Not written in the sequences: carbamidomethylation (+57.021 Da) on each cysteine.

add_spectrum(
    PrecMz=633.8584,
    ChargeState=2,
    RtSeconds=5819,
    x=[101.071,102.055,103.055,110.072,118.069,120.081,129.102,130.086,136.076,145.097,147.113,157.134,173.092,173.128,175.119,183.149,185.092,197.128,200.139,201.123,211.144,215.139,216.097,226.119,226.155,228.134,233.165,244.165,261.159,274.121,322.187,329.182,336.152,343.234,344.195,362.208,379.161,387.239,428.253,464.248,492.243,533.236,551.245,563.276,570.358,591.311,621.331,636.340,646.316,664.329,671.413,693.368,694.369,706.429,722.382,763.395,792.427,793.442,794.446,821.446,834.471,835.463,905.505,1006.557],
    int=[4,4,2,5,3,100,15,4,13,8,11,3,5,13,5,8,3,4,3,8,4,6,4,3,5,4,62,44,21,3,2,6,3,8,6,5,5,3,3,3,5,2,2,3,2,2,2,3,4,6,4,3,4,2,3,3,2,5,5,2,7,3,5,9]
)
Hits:
* FLTAYTNIVPK - 99%
Calculated mass: 1265.7020 Da
Bond coverage: 8 of 10
Residues the ladder does not order: F1-L2, N7-I8
Ions assigned: immonium F 120.081 | y1-H2O 129.102 | y1-NH3 130.086 | immonium Y 136.076 | internal-TA-CO 145.097 | y1 147.113 | internal-TA 173.092 | internal-VP 197.128 | internal-NI-CO 200.139 | internal-LT 215.139 | internal-TN 216.097 | y2-H2O 226.155 | internal-NI 228.134 | a2 233.165 | y2 244.165 | b2 261.159 | internal-TNI 329.182 | y3 343.234 | b3-H2O 344.195 | b3 362.208 | internal-YTN 379.161 | internal-TNIV 428.253 | internal-YTNI 492.243 | y5 570.358 | y6 671.413 | y7 834.471 | y8 905.505 | y9 1006.557

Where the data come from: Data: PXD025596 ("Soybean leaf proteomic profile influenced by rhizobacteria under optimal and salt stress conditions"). The origin of the sample is Glycine max. Sample conditions: material: leaf; setting: growth chamber, vermiculite; time: 28 days after planting. Digestion was done with trypsin. Instrument = Q Exactive HF.